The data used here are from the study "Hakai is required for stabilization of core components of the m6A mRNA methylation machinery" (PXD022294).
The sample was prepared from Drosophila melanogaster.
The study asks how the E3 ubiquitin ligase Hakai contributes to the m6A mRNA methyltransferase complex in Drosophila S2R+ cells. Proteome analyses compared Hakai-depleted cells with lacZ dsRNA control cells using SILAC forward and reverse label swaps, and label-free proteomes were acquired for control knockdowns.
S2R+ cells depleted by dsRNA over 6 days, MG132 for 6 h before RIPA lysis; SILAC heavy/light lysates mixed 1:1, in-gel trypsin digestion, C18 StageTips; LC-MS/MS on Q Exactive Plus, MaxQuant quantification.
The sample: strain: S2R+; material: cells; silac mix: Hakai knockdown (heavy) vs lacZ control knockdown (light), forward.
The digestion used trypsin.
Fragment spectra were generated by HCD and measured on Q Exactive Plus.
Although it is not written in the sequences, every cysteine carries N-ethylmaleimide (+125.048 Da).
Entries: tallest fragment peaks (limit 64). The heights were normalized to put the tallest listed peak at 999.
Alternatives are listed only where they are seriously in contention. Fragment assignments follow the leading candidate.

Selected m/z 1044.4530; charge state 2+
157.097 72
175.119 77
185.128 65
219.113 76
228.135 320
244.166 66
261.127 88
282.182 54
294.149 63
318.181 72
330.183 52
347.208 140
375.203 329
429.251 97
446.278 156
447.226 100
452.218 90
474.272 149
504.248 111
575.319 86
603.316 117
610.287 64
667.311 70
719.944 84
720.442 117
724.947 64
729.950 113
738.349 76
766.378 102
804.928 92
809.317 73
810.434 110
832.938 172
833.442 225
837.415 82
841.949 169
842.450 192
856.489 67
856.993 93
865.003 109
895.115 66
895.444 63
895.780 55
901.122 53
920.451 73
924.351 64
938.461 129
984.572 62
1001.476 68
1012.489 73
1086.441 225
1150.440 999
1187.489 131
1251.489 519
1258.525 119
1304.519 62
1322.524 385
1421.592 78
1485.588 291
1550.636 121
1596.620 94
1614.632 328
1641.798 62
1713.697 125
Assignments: b2 at 157.097, internal-AF at 219.113, b3 at 228.135, y2 at 294.149, internal-VAF at 318.181, a4 at 347.208, b4 at 375.203, a5 at 446.278, internal-AFVE at 447.226, y4 at 452.218, b5 at 474.272, a6 at 575.319, b6 at 603.316, b7 at 766.378, y6 at 809.317, b8 at 837.415, b9-H2O at 920.451, y7 at 924.351, b9 at 938.461, y9-CH4SO at 1086.441, y9 at 1150.440, y10-CH4SO at 1187.489, y10 at 1251.489, y11-CH4SO at 1258.525, y11-H2O at 1304.519, y11 at 1322.524, y12-CH4SO at 1421.592, y12 at 1485.588, y13-CH4SO at 1550.636, y13-H2O at 1596.620, y13 at 1614.632, y14 at 1713.697
Peptide: GVAFVEYATPEDCESAM[+15.9949]K
Chance of being right: 99%
Mods: oxidation on M17
Calculated monoisotopic mass: 2086.8864 Da
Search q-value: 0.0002
Source protein: LD23870p (RnpS1, Q9VHC0)
Observed mass: 2086.891 Da
Order not fixed by the main ion series: G1-V2, P10-E11, C13-E14, S15-A16, M17-K18